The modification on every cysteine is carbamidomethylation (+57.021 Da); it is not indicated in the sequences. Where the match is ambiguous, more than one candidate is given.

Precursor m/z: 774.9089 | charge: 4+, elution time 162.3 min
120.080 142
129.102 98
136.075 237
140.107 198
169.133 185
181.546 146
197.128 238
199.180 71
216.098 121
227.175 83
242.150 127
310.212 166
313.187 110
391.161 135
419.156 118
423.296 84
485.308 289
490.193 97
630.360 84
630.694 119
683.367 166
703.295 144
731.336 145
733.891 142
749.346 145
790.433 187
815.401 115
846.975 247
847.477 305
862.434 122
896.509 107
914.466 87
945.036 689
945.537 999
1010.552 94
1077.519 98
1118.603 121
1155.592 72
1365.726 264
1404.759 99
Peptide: ESGYAGK[Propionyl]ISQMPVILTPLHFDRDPLQK (uncertain, 40%)
Annotation:
945.537,y_16^2 13C
945.036,y_16^2
847.477,y_14^2 13C
485.308,y_4
1365.726,y_11
846.975,y_14^2
197.128,PV internal
136.075,Imm-Y
790.433,y_13^2
169.133,PV-CO internal
310.212,PVI internal
683.367,y_11^2
749.346,b_7
731.336,b_7-H2O
120.080,Imm-F
733.891,y_12^2
242.150,GK[Propionyl] internal
862.434,b_8
216.098,SQ internal
630.694,y_16^3 13C
419.156,b_4-H2O
313.187,AGK[Propionyl] internal
896.509,y_15^2
1077.519,b_10
129.102,y_1-H2O
490.193,b_5-H2O
1010.552,y_17^2
423.296,PVIL internal
630.360,y_16^3
227.175,IL internal
1155.592,y_9
199.180,IL-CO internal

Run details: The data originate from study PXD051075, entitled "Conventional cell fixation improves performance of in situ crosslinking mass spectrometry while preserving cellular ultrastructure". Organisms in this study: Escherichia coli and Homo sapiens. Protease used: trypsin. Instrument: Orbitrap Eclipse; fragmentation: HCD.